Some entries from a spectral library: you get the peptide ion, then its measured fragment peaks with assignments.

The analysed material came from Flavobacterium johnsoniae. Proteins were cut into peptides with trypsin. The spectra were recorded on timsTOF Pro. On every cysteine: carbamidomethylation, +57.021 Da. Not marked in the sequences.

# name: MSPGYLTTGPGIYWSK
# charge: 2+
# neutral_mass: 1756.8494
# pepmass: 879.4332
'290.146' '6'
'318.146' '4' [PGY internal]
'403.232' '5'
'420.216' '4'
'449.237' '3'
'473.238' '3'
'482.270' '2'
'508.216' '3'
'514.266' '3'
'520.255' '2' [GIYW internal]
'532.271' '4' [PGYLT internal]
'536.220' '5' [b5]
'583.285' '9' [y4]
'620.299' '6'
'649.299' '11' [b6]
'722.361' '2'
'732.341' '2' [b7-18]
'733.388' '3'
'739.378' '3'
'770.709' '2'
'795.421' '2'
'799.365' '2'
'816.389' '3'
'850.441' '13' [y7]
'851.398' '9' [b8]
'861.426' '3'
'863.401' '7'
'871.999' '2'
'872.433' '4'
'907.465' '17' [y8]
'964.453' '2'
'1008.512' '12' [y9]
'1109.561' '15' [y10]
'1222.641' '4' [y11]
'1521.767' '7' [y14-18]
'1539.780' '100' [y14]
'1626.818' '12' [y15]
'1740.813' '20'
'1759.838' '13'
'1759.873' '18'
Estimated confidence: 0.99